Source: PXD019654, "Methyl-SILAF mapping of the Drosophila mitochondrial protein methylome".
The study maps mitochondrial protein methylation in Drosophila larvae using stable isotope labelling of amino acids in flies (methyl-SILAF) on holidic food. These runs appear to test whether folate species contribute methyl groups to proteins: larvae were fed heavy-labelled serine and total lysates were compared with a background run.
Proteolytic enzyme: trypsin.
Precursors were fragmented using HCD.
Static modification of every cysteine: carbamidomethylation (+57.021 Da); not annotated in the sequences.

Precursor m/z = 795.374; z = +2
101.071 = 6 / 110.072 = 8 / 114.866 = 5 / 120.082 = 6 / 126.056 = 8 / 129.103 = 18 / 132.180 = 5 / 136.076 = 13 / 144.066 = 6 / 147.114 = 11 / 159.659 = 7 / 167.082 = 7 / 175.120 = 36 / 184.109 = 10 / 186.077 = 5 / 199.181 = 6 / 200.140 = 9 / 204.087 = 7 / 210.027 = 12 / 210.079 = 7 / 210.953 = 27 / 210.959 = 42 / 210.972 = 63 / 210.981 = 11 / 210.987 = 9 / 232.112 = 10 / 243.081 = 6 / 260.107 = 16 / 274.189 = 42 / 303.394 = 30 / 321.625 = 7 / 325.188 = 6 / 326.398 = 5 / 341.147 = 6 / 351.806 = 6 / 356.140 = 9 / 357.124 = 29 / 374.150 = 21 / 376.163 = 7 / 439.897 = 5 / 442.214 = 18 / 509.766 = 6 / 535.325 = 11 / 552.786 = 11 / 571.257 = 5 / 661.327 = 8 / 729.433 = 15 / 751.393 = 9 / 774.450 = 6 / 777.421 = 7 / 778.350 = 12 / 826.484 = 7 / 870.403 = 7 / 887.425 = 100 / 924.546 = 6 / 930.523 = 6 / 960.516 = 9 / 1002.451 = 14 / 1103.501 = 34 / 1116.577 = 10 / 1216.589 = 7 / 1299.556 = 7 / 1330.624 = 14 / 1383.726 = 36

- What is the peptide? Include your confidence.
  QMNITDPENSADVR
P(correct): 90%

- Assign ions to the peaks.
  101.071 (a1) | 175.120 (y1) | 232.112 (a2) | 243.081 (b2-NH3) | 260.107 (b2) | 274.189 (y2) | 341.147 (internal-PEN) | 356.140 (b3-H2O) | 357.124 (b3-NH3) | 374.150 (b3) | 571.257 (b5-NH3) | 661.327 (y6) | 870.403 (y8-NH3) | 887.425 (y8) | 1002.451 (y9) | 1103.501 (y10) | 1216.589 (y11) | 1330.624 (y12)

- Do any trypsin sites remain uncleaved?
  No, none.

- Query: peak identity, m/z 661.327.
  That peak, m/z 661.327, is y6: the last 6 residues (NSADVR), charge 1+.

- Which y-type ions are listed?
  y1, y2, y6, y8, y9, y10, y11 and y12.